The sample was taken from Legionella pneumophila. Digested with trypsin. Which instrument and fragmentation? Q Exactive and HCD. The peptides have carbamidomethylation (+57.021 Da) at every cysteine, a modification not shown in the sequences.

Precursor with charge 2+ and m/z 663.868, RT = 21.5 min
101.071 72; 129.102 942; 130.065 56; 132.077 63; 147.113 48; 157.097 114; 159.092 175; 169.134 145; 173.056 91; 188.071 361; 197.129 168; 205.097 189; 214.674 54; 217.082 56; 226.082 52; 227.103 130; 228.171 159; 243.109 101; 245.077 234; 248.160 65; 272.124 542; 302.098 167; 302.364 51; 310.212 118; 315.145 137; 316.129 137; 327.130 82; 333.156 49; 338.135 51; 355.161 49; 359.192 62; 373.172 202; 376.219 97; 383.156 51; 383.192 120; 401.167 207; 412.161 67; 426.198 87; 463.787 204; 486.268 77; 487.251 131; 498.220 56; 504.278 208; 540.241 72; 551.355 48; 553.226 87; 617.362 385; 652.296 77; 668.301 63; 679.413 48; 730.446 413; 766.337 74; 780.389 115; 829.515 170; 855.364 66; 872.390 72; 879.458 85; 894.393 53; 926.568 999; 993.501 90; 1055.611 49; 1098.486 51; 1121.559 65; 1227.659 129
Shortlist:
* VGDEPVIIQQTK (high)
PTMs: none; Calculated mass: 1325.7191 Da; Explained intensity: 68%; Bonds covered: 11 of 11; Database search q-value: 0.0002; Measured neutral mass: 1325.721 Da
Peak annotations:
926.568  y(8)
129.102  a(2)
272.124  b(3)
730.446  y(6)
617.362  y(5)
245.077  internal DE
504.278  y(4)
401.167  b(4)
463.787  y(8)^2
373.172  a(4)
829.515  y(7)
197.129  internal PV
302.098  internal GDE
169.134  internal PV-CO
487.251  y(4)-NH3
227.103  internal EP
1227.659  y(11)
310.212  internal PVI
157.097  b(2)
376.219  y(3)
173.056  internal GD
486.268  y(4)-H2O
101.071  Imm-Q
248.160  y(2)
359.192  y(3)-NH3
217.082  internal DE-CO
498.220  b(5)
383.156  b(4)-H2O
1055.611  y(9)
679.413  internal PVIIQQ
147.113  y(1)
551.355  internal PVIIQ